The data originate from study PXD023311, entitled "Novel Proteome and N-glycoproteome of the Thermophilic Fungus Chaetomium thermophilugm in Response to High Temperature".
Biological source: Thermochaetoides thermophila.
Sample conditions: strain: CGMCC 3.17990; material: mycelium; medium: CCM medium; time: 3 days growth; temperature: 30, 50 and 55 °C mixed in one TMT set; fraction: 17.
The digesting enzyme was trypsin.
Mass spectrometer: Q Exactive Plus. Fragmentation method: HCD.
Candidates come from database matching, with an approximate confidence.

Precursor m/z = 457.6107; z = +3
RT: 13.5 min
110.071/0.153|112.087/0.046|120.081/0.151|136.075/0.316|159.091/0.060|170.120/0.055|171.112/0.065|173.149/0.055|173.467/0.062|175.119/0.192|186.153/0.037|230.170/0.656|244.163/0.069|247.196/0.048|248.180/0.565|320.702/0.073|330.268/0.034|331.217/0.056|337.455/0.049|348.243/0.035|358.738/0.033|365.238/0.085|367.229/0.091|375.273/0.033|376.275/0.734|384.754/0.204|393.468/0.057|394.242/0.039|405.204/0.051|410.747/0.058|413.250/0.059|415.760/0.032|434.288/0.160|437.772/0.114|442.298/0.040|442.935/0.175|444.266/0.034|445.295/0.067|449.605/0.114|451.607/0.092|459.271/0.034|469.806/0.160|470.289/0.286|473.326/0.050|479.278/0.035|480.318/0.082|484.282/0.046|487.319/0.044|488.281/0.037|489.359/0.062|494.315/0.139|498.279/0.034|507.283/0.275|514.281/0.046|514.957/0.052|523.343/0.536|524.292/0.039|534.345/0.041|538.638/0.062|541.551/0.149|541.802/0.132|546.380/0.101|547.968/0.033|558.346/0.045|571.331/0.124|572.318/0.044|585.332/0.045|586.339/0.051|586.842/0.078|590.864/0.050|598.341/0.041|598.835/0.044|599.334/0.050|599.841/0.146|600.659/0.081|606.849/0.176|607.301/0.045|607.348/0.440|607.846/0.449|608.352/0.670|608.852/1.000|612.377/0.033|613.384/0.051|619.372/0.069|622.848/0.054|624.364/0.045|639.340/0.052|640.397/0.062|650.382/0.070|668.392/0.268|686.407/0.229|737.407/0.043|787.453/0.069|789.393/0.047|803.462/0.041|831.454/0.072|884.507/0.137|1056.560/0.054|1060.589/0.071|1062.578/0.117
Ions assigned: y1 +K[TMT6plex] 376.28 | y2 +F 523.34 | y3 +Y 686.41 | y4 +T 787.45 | y5 +P 884.51 | b1 +[TMT6plex]-T 331.22 | b2 +R 487.32 | b2++ 244.16 | b6++ 498.28 | b2-NH3 470.29 | b4-NH3 668.39 | b5-NH3 831.45 | prec-H2O+++ 451.61 | imm R-NH3 112.09 | imm F 120.08 | imm Y 136.08 | cleaved tag 230.17
Best match: [TMT6plex]-TRPTYFK[TMT6plex] (99%)
Elemental formula: C59[13C]8H105N13[15N]2O15
Mass error: -1.5 ppm
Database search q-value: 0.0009
Species: Chaetomium thermophilum
Measured neutral mass: 1369.810 Da